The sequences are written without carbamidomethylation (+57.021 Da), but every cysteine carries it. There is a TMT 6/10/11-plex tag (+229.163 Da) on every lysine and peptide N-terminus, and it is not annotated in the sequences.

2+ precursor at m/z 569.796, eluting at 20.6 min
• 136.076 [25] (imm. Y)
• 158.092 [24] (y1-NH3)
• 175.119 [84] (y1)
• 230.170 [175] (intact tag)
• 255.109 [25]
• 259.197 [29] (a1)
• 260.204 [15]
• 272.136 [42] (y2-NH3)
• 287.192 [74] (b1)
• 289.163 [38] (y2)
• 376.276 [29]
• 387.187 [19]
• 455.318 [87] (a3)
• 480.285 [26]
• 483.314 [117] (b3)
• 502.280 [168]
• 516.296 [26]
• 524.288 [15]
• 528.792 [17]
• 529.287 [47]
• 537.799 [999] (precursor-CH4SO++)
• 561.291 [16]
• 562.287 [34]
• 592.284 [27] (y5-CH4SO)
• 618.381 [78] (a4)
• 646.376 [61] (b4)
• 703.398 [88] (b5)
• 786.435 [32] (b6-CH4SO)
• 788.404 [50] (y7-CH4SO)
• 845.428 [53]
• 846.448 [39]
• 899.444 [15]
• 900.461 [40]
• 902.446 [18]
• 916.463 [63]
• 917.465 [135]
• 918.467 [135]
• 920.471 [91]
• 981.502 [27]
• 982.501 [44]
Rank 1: GPVYGM(ox)NR
Assignment confidence: 99%
Elemental formula: C46[13C]4H80N13[15N]O14S
Theoretical neutral mass: 1137.5804 Da
Share of listed intensity explained: 65%
Backbone bonds with an ion: 6 of 7

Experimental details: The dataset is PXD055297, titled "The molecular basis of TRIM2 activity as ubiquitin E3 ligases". Organisms in this study: Homo sapiens and Mus musculus. Experimental condition: method: TMT isobaric labelling, high pH reversed-phase fractionation, nanoLC-MS/MS DDA; fraction: fraction 10. Enzymatic digestion was performed using trypsin. Fragmentation technique: HCD.